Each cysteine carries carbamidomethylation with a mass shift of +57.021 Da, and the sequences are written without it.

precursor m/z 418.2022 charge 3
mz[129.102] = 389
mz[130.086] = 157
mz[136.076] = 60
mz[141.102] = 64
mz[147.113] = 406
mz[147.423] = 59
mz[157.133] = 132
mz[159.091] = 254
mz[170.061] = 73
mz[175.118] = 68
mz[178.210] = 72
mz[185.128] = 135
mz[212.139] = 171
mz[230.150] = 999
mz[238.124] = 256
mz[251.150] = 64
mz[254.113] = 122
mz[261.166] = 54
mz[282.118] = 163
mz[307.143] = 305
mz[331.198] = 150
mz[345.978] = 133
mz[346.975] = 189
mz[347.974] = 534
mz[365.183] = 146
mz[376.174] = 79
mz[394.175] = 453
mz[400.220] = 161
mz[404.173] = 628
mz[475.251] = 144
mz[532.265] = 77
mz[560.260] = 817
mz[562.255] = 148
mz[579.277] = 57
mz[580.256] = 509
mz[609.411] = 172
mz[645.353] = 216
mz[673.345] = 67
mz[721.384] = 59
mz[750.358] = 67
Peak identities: [(560.260, "b5+"), (404.173, "b3+"), (580.256, "y4+"), (394.175, "y3+"), (147.113, "y1+"), (129.102, "y1-H2O+"), (307.143, "y2+"), (159.091, "Imm-W"), (645.353, "a6+"), (282.118, "y4-NH3++"), (130.086, "y1-NH3+"), (376.174, "a3+"), (532.265, "a5+"), (673.345, "b6+"), (750.358, "y6+")]
Putative peptide: RSCVGIWSCK
Probability correct: 0.99
Lower-ranked matches: -
Error: -0.4 ppm
From protein: Ribosomal protein L37A (LOC118272060, Q962S6)
Residues whose order the peaks leave open: R1-C3

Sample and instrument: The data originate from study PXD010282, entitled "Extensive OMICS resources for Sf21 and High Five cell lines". The study's record names Spodoptera frugiperda and Trichoplusia ni. Sample details: strain: High Five; material: cells; extract: tryptic peptides, high pH reversed-phase prefractionated; method: MaxQuant Andromeda peak list, HCD FTMS. The digestion used trypsin. The software merged each recognised isotope cluster into one peak at charge 1.